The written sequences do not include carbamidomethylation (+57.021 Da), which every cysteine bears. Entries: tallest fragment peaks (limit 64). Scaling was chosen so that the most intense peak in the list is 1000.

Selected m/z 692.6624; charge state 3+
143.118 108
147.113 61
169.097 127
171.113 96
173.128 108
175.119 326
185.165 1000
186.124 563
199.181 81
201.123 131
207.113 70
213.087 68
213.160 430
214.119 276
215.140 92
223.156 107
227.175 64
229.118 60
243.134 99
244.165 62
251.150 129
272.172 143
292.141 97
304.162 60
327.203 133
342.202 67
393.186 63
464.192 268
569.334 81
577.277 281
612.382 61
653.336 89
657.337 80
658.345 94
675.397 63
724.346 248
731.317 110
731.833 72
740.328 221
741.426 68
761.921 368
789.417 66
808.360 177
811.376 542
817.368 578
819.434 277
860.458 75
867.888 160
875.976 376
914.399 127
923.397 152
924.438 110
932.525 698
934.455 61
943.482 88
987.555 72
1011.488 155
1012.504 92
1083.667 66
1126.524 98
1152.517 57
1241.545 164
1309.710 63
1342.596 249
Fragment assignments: 173.128 [internal SL-28] | 175.119 [y1] | 185.165 [a2] | 201.123 [internal SL] | 213.160 [b2] | 215.140 [internal LE-28] | 243.134 [internal LE] | 292.141 [internal PGH] | 304.162 [y2] | 342.202 [b3] | 393.186 [internal TPGH] | 464.192 [y3] | 577.277 [y4] | 724.346 [y5] | 740.328 [y12(2+)] | 808.360 [y14-18(2+)] | 811.376 [y6] | 817.368 [y14(2+)] | 867.888 [y15(2+)] | 1011.488 [y8] | 1126.524 [y9] | 1152.517 [b11] | 1241.545 [y10] | 1342.596 [y11]
Candidate: VLETPGHTDDSLSFLCER [firm]
Modified residues: only the fixed ones
Chemical formula: C88H138N24O32S
Protein's organism: Myxococcus xanthus
Order not fixed by the main ion series: V1-L2, P5-G6
Probably co-isolated: NVLLDGRPVAVSDEQVLPR [z=3] - 214.119 [b2] | 272.172 [y2] | 327.203 [b3] | 612.382 [y5] | 741.426 [y6] | 943.482 [y8] | 1309.710 [y12]

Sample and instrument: Material from Myxococcus xanthus DK 1622 was analysed. The study asks how PilY1 and four minor pilins contribute to type IVa pilus extension in Myxococcus xanthus. Label-free proteomics was used on whole-cell extracts of cells grown on CTT agar and on pull-downs of tagged PilY1.3 or PilW3 against tagged GFP controls, to find interaction partners within the pilus machine. Sample conditions: strain: DK1622 derivative. The proteins underwent trypsin digestion. Spectra from Q Exactive.